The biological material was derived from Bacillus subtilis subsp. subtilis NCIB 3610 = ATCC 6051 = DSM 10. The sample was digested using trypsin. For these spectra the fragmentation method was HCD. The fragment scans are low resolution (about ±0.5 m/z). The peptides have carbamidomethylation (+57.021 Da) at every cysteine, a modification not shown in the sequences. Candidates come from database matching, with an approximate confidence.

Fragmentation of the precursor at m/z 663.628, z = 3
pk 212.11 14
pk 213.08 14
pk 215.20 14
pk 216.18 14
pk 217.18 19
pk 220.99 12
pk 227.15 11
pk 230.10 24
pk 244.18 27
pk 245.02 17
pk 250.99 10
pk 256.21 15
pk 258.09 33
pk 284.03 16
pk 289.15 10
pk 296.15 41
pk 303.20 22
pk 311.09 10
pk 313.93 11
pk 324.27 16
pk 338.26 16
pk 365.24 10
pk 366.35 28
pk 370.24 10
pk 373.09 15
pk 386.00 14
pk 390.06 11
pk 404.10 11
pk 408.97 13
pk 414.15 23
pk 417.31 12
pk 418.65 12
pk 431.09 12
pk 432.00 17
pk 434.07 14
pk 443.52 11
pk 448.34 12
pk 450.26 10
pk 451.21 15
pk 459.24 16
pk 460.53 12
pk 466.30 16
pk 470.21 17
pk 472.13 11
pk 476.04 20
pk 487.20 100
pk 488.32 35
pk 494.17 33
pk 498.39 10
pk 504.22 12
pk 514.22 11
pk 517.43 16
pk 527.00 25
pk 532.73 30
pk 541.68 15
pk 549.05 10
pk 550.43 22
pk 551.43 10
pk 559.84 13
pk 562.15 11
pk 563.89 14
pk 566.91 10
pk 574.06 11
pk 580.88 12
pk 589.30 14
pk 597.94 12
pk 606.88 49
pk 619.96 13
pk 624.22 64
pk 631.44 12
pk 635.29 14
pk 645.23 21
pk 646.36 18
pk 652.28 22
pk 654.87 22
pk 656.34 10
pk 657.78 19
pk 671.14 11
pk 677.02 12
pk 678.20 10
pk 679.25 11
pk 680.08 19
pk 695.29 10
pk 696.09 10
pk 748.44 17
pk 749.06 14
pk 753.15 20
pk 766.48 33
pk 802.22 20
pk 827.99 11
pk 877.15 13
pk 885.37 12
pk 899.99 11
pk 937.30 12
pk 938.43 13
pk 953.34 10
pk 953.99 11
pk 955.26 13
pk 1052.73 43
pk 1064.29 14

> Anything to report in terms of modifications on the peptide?
No modification to report.

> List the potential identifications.
#1 EGGIHWPCPESDHPGTGR, probability 99%

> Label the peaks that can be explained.
390.06 y4 | 487.20 y5 | 624.22 y6 | 955.26 y9 | 606.88 y11²⁺ | 748.44 y13²⁺ | 494.17 b5 | 937.30 b8 | 244.18 b3 or y5²⁺ | 657.78 p-H2O³⁺ | 488.32 y5 iso1

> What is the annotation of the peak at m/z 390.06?
m/z 390.06 is due to y4, that is, the last 4 residues (GTGR), charge 1+.

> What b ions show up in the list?
b5 and b8.